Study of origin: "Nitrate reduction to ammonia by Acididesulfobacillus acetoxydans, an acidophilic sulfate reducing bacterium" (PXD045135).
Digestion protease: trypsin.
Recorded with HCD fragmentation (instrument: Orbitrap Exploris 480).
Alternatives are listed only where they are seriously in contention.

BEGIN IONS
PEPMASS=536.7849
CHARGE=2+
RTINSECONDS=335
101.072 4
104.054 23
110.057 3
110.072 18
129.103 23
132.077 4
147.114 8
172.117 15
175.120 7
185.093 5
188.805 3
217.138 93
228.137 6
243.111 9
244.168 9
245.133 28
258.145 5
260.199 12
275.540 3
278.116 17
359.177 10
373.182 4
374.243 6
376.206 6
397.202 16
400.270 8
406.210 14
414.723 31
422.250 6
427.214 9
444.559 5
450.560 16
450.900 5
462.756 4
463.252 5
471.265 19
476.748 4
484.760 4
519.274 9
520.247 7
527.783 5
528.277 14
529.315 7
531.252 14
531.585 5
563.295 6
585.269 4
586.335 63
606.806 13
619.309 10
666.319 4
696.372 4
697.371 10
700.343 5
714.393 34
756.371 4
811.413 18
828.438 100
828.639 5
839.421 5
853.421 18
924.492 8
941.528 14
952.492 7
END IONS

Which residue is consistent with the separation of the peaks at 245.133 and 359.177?
The observed gap, 114.044, agrees with the residue mass of asparagine (N), 114.043.

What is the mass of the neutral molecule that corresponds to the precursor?
1071.555 Da = 2 × (m/z − 1.00728).

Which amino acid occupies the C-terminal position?
Lysine (K).

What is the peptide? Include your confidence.
MLNQGERPK
Confidence in the match: very high, 99%

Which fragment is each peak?
101.072 immonium Q, 104.054 immonium M, 129.103 y1-H2O, 147.114 y1, 217.138 a2, 228.137 int LN, 243.111 int NQ, 244.168 y2, 245.133 b2, 359.177 b3, 400.270 y3, 406.210 y7-NH3 2+, 414.723 y7 2+, 462.756 y8-NH3 2+, 471.265 y8 2+, 527.783 precursor-H2O 2+, 528.277 precursor-NH3 2+, 529.315 y4, 586.335 y5, 697.371 y6-NH3, 714.393 y6, 811.413 y7-NH3, 828.438 y7, 924.492 y8-NH3, 941.528 y8